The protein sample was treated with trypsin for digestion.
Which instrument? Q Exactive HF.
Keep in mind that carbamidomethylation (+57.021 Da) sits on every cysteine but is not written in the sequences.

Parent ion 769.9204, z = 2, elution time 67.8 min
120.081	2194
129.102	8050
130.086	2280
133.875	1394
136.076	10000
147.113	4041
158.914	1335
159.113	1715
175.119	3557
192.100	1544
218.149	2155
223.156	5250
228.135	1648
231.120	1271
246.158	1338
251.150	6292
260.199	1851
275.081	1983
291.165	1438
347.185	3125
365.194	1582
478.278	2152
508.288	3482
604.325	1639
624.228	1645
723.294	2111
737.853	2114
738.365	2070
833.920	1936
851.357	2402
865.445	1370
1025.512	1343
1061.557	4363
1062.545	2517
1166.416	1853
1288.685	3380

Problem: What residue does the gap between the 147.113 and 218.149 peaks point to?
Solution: The residue matching the gap of 71.036 is alanine (A), residue mass 71.037.

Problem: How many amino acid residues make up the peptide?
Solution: It contains 14 residues.

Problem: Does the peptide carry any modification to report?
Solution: No, nothing to report.

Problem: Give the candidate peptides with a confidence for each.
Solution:
1) HLNLPVFNSVAEAK (99%)

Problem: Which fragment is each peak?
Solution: 147.113 (y1+), 218.149 (y2+), 604.325 (y6+), 865.445 (y8+), 1061.557 (y10+), 1288.685 (y12+), 251.150 (b2+), 365.194 (b3+), 478.278 (b4+), 129.102 (y1-H2O+), 130.086 (y1-NH3+), 347.185 (b3-H2O+), 223.156 (a2+), 228.135 (LN internal), 120.081 (Imm-F)

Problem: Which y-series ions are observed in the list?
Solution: y1, y2, y6, y8, y10 and y12.

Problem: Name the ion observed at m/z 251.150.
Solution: Identity of m/z 251.150: b2+ - the first 2 residues (HL), charge 1+.

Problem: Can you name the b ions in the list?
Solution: b2, b3 and b4.